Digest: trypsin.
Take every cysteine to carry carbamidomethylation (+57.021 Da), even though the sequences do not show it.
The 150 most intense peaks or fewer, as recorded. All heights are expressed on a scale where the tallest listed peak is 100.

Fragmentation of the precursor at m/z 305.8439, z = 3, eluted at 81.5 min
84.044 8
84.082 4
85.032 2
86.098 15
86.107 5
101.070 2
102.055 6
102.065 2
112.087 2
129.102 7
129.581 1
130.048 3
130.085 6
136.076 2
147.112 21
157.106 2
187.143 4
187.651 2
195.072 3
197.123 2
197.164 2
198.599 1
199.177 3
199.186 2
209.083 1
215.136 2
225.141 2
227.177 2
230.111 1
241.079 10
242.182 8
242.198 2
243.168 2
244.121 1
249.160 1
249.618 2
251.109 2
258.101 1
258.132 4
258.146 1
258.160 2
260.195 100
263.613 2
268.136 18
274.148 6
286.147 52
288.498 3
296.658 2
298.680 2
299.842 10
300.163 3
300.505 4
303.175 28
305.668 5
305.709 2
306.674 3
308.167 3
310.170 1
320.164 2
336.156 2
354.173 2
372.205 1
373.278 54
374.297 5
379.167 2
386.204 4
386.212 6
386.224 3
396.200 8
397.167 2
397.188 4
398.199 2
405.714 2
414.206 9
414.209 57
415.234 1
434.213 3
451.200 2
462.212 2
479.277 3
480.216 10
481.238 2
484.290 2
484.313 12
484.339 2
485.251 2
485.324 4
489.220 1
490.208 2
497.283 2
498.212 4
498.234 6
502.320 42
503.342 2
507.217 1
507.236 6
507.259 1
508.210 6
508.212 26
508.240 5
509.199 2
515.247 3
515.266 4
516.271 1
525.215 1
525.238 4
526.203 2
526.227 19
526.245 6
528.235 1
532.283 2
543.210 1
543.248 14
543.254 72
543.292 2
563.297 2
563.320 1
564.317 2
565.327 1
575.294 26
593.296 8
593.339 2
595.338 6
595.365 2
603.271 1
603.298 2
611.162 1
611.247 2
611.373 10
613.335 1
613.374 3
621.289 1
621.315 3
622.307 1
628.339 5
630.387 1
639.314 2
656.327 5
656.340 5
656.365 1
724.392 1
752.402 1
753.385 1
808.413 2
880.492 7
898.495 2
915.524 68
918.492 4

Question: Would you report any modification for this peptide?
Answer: No modifications to list.

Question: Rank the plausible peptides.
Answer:
* REQEILK - near certain, 98%

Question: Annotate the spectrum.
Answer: 84.044 E-H2O immonium, 86.098 L/I immonium, 101.070 Q immonium, 102.055 E immonium, 112.087 R-NH3 immonium, 129.102 y1-H2O, 130.085 y1-NH3, 147.112 y1, 187.143 y3²⁺, 198.599 b3-H2O²⁺, 243.168 y2-NH3, 260.195 y2, 263.613 b4-NH3²⁺, 268.136 b2-H2O, 286.147 b2, 299.842 p-H2O³⁺, 373.278 y3, 386.212 a3, 396.200 b3-H2O, 414.209 b3, 484.313 y4-H2O, 502.320 y4, 525.238 b4-H2O, 526.227 b4-NH3, 543.254 b4, 628.339 a5, 630.387 y5, 639.314 b5-NH3, 656.340 b5, 915.524 p

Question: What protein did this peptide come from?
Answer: chorismate mutase (EGV97_08580, A0A083YCT2, Helicobacter pylori), residues 55 to 61 (shared; other genes: 14).

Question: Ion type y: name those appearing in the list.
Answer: y1, y2, y3, y4 and y5.

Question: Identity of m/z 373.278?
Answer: The signal at m/z 373.278 is annotated y3: the last 3 residues (ILK), charge 1+.